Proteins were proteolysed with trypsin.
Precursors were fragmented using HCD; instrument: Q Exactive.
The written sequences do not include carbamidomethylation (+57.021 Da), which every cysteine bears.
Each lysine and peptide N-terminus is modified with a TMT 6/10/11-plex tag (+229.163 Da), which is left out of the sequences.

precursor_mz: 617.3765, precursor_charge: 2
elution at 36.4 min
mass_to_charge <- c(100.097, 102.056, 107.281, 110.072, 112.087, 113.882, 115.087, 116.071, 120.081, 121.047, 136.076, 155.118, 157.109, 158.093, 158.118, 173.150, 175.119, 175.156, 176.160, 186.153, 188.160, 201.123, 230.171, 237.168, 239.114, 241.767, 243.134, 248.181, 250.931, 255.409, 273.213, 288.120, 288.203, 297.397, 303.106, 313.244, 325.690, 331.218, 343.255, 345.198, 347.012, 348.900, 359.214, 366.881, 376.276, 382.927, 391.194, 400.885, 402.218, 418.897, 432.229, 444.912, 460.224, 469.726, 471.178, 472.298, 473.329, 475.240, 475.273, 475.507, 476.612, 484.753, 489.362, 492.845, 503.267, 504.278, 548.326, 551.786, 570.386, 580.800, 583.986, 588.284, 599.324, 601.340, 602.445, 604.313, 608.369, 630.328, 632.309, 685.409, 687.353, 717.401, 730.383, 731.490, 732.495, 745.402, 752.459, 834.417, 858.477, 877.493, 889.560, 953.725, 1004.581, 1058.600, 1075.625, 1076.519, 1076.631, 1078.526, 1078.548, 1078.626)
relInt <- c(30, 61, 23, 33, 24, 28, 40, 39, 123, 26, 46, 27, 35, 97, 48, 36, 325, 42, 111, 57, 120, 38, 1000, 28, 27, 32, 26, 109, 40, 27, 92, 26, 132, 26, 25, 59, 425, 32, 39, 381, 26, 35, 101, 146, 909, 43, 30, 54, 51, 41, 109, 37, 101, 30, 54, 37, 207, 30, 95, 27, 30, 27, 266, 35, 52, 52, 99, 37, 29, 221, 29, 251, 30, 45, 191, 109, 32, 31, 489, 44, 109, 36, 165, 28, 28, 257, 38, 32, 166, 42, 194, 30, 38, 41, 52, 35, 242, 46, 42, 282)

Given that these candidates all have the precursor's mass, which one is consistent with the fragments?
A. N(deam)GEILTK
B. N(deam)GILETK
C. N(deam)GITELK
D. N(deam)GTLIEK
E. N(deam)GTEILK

Choose E, N(deam)GTEILK.

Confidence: almost certain
Labelled peaks: whole tag = 230.171, y1 = 376.276, b4 = 632.309, b1 = 345.198, y2 = 489.362, b5 = 745.402, y6 = 889.560, y3 = 602.445, b6 = 858.477, a4 = 604.313, a3 = 475.273, imm E = 102.056, b3 = 503.267, b2 = 402.218, a5 = 717.401, prec-H2O^2 = 608.369, y4 = 731.490, internal GTE = 288.120